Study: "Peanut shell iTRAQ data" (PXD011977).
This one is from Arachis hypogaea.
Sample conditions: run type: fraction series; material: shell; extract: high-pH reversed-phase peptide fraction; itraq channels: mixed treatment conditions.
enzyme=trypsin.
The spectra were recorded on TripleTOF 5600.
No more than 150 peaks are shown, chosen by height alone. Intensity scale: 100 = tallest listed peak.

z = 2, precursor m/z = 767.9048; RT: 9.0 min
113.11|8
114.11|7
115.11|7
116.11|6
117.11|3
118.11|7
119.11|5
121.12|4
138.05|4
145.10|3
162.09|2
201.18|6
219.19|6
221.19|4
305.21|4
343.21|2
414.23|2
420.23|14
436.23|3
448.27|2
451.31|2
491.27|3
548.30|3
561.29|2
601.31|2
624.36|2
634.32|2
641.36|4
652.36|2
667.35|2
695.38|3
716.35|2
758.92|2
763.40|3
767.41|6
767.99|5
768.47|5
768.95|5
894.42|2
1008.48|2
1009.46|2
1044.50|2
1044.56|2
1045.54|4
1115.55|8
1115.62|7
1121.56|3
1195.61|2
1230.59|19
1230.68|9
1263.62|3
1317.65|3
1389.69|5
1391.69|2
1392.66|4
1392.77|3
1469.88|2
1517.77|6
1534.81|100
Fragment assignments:
| m/z | ion |
|---|---|
| 343.21 | y_3 |
| 641.36 | y_6 |
| 1044.50 | y_10 |
| 1115.55 | y_11 |
| 420.23 | b_1 |
| 491.27 | b_2 |
| 548.30 | b_3 |
| 763.40 | b_5 |
| 894.42 | b_6 |
| 1008.48 | b_7 |
| 1121.56 | b_8 |
| 1263.62 | b_10 |
| 305.21 | whole tag |
| 113.11 | reporter |
| 114.11 | reporter |
| 115.11 | reporter |
| 116.11 | reporter |
| 117.11 | reporter |
| 118.11 | reporter |
| 119.11 | reporter |
| 121.12 | reporter |
Peptide call: [iTRAQ8plex]-DAGSQMNIAAPR
Certainty: very high
Modified residues: an iTRAQ 8-plex tag on the N-terminus
Calculated mass: 1533.7876 Da
Error: +4.8 ppm
Backbone bonds with an ion: 9 of 11
Observed mass: 1533.795 Da